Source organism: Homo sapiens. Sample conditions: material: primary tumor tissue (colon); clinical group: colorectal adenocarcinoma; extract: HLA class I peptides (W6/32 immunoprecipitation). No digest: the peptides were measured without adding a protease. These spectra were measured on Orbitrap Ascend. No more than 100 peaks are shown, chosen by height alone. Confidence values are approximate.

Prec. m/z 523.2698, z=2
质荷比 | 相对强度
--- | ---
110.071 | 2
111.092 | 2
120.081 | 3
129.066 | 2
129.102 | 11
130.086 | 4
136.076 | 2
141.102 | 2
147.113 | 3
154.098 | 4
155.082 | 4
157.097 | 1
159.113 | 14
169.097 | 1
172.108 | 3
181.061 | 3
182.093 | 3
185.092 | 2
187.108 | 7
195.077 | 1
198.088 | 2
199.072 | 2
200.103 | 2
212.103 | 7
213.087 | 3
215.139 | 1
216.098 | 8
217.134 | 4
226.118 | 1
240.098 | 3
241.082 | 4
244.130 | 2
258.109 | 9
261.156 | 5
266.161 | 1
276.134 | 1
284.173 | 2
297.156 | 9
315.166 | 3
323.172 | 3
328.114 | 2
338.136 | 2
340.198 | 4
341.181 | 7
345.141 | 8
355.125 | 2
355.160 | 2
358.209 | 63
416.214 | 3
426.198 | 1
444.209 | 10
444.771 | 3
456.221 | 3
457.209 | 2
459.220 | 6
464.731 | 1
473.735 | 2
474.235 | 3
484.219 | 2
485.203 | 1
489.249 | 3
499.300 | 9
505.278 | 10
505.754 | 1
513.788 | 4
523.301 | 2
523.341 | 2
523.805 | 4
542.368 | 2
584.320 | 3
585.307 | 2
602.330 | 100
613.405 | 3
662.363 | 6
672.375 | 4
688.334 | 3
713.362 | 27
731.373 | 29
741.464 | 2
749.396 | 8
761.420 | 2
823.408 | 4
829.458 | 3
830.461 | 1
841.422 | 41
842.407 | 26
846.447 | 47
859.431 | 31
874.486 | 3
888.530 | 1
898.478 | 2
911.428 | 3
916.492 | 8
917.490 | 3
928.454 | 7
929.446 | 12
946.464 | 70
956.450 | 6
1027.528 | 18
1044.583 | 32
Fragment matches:
ion	m/z
y1 +K	147.113
y2 +N	261.156
y3 +P	358.209
y4 +F	505.278
y5 +P	602.330
y6 +E	731.373
y7 +Q	859.431
y8 +S	946.464
y8++	473.735
b2 +VS	187.108
b3 +Q	315.166
b4 +E	444.209
b6 +PF	688.334
y1-H2O	129.102
y1-NH3	130.086
y2-NH3	244.130
y3-H2O	340.198
y3-NH3	341.181
y5-NH3	585.307
y6-H2O	713.362
y7-H2O	841.422
y7-NH3	842.407
y8-H2O	928.454
y8-H2O++	464.731
b2-H2O	169.097
b3-H2O	297.156
b4-H2O	426.198
a2	159.113
a4	416.214
SQ-H2O internal	198.088
PN internal	212.103
SQ internal	216.098
QE-H2O internal	240.098
QE internal	258.109
SQE internal	345.141
QEP internal	355.160
PFPN internal	456.221
immonium F	120.081
Likeliest peptide: VSQEPFPNK (prob. 99%)
Precursor error: +1.0 ppm
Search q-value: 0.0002
Neutral mass: 1044.525 Da
Stretches of unproven order: none